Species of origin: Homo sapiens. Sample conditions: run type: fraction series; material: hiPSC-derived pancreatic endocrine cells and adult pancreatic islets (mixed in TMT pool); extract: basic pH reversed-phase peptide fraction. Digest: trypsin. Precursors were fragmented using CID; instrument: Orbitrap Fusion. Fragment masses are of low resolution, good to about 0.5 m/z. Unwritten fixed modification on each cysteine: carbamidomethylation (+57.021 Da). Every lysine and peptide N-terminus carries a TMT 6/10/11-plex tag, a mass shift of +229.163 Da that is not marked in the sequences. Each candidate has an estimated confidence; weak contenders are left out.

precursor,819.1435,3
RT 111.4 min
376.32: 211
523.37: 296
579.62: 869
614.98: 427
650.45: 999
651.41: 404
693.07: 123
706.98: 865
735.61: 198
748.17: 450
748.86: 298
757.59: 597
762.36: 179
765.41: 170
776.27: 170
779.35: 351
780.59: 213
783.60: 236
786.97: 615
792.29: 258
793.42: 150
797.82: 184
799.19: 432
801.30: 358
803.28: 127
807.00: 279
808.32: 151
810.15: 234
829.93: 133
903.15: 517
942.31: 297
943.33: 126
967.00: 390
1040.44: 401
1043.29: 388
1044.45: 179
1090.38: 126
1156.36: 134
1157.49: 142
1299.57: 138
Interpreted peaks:
- y1, 376.32
- y2, 523.37
- y4, 779.35
- y5, 942.31
- y6, 1043.29
- b6, 1157.49
- b6(2+), 579.62
- b7(2+), 614.98
- b8, 1299.57
- b9(2+), 706.98
- b10(2+), 757.59
- b12(2+), 903.15
- b13(2+), 967.00
- b14(2+), 1040.44
- b11-H2O(2+), 829.93
- b10-NH3(2+) or b10-H2O(2+), 748.86
- y4-NH3 or y11-H2O(2+), 762.36
- y5+i, 943.33
- y6+i, 1044.45
Ranked matches:
- EKVVQDAALTYQQFK (almost certain, 99%)
Modifications: only the fixed ones | Chemical formula: C104[13C]12H186N23[15N]3O31 | Monoisotopic mass: 2454.4091 Da | Backbone bonds with an ion: 9 of 14 | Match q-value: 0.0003 | Protein match: Envoplakin (EVPL, Q92817) | Position in protein: 742-756 | Organism: Homo sapiens